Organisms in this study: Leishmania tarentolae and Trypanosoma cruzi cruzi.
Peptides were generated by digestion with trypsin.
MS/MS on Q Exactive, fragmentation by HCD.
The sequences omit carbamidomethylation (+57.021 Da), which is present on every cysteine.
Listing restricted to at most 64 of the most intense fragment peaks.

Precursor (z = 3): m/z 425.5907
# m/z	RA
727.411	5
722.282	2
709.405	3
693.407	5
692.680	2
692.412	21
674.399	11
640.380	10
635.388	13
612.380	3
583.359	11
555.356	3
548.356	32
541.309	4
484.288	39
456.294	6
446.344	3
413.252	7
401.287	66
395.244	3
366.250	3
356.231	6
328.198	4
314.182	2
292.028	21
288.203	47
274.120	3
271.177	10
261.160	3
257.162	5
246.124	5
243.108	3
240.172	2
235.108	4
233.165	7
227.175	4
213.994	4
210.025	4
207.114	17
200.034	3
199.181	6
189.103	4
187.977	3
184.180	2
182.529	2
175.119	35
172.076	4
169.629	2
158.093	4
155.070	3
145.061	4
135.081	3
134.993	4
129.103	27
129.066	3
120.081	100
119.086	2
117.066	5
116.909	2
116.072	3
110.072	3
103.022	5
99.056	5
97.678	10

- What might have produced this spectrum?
    GGIKGAVGSFLLR: firm

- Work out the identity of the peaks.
  175.119 is y1, 288.203 is y2, 401.287 is y3, 548.356 is y4, 635.388 is y5, 692.412 is y6, 356.231 is b4, 413.252 is b5, 484.288 is b6, 583.359 is b7, 640.380 is b8, 727.411 is b9, 158.093 is y1-NH3, 271.177 is y2-NH3, 674.399 is y6-H2O, 395.244 is b5-H2O, 709.405 is b9-H2O, 456.294 is a6, 612.380 is a8, 117.066 is int. GS-CO, 129.066 is int. GA, 145.061 is int. GS, 199.181 is int. LL-CO, 207.114 is int. SF-CO, 227.175 is int. LL, 233.165 is int. FL-CO, 235.108 is int. SF, 257.162 is int. KGA, 261.160 is int. FL, 120.081 is imm F

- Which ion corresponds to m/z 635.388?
  m/z 635.388 = y5; the last 5 residues (SFLLR), charge 1+.

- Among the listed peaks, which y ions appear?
  y1, y2, y3, y4, y5 and y6.

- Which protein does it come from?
  LIM zinc-binding domain-containing protein (LtaPh_1911800, A0A640KE94, Leishmania tarentolae), residues 2 to 14.

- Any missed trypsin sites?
  missed=1; after K4.